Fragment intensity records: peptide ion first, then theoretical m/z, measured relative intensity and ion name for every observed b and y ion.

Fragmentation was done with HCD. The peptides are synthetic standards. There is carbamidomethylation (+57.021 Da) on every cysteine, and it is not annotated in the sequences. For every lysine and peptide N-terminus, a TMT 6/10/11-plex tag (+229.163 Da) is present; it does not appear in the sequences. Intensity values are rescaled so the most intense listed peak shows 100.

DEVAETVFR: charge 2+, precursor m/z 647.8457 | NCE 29
175.1190 100 y1
322.1874 10 y2
345.1971 77 b1
474.2397 25 b2
522.3035 38 y4
573.3082 20 b3
644.3453 29 b4
722.3832 13 y6
773.3879 45 b5
821.4516 16 y7
874.4355 28 b6
950.4942 25 y8
973.5040 22 b7
1120.5724 13 b8

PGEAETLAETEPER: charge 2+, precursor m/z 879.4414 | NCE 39
175.1190 68 y1
304.1616 3 y2
327.2230 1 b1
384.2444 13 b2
401.2143 100 y3
513.2870 40 b3
530.2569 7 y4
584.3242 16 b4
631.3046 33 y5
713.3668 28 b5
760.3472 4 y6
814.4144 36 b6
831.3843 9 y7
927.4985 25 b7
944.4683 9 y8
998.5356 17 b8
1045.5160 15 y9
1127.5781 16 b9
1174.5586 4 y10
1228.6259 6 b10
1245.5957 14 y11
1357.6685 6 b11
1374.6383 3 y12
1431.6598 7 y13
1583.7638 7 b13

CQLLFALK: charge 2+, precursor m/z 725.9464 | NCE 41
376.2757 73 y1
390.2009 73 b1
489.3598 41 y2
518.2595 100 b2
560.3969 40 y3
631.3435 88 b3
707.4653 38 y4
744.4276 66 b4
820.5494 19 y5
891.4960 35 b5
933.6335 7 y6
962.5331 21 b6
1061.6920 4 y7
1075.6172 5 b7

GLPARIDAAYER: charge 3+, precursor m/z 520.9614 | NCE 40
175.1190 92 y1
287.1917 23 b1
304.1616 6 y2
362.7370 23 b5++
400.2757 100 b2
419.2790 2 b6++
467.2249 11 y3
476.7925 76 b7++
497.2592 1 y8++
497.3285 4 b3
512.3110 29 b8++
532.7778 1 y9++
538.2620 19 y4
547.8296 42 b9++
568.3656 24 b4
581.3042 16 y10++
609.2991 83 y5
629.3613 19 b10++
637.8462 3 y11++
693.8826 15 b11++
724.3260 48 y6
837.4101 27 y7
952.5778 2 b7
1023.6149 2 b8
1094.6520 5 b9
1257.7153 1 b10

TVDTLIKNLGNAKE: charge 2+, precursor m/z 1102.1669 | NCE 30
331.2179 16 b1
430.2863 20 b2
505.3183 21 y2
545.3132 79 b3
576.3555 19 y3
646.3609 12 b4
666.4060 16 y8++
690.3984 13 y4
722.9481 9 y9++
747.4199 34 y5
759.4450 29 b5
779.4901 7 y10++
814.4928 6 b11++
830.0139 100 y11++
850.0114 11 b12++
860.5039 21 y6
872.5291 32 b6
887.5273 12 y12++
937.0616 9 y13++
974.5468 30 y7
1028.6403 82 b13++
1229.7870 21 b7
1331.8047 20 y8
1444.8888 8 y9
1456.9139 11 b9